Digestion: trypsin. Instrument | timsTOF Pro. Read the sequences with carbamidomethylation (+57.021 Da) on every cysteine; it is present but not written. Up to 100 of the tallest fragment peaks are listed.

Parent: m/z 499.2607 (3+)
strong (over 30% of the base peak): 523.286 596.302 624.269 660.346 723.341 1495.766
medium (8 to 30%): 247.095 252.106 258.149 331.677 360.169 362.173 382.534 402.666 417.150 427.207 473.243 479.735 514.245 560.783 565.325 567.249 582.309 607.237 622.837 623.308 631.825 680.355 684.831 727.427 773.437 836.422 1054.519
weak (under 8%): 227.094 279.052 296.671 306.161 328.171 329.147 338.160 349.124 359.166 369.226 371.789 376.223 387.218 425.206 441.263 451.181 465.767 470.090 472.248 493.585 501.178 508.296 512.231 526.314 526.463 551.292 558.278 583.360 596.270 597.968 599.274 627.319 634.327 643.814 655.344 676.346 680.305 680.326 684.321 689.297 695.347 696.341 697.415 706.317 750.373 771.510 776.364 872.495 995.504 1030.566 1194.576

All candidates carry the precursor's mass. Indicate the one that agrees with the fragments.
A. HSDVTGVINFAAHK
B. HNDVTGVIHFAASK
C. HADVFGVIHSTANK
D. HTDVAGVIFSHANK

Choose B, HNDVTGVIHFAASK. Per candidate, the matched b and y ions number 1 for A, 18 for B, 0 for C and 1 for D.

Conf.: 0.99
What each peak is: y4 376.223, y5 523.286, y6 660.346, y7 773.437, y7++ 387.218, y8 872.495, y10 1030.566, y11++ 565.325, y12++ 622.837, b2 252.106, b5 567.249, b6 624.269, b7 723.341, b7++ 362.173, b8 836.422, b10++ 560.783, b11++ 596.302, b12++ 631.825, b3-H2O 349.124, b6-NH3 607.237, b7-NH3 706.317, b12-NH3++ 623.308, a7 695.347, precursor-NH3+++ 493.585, precursor 1495.766, NDV internal 329.147, HFAA internal 427.207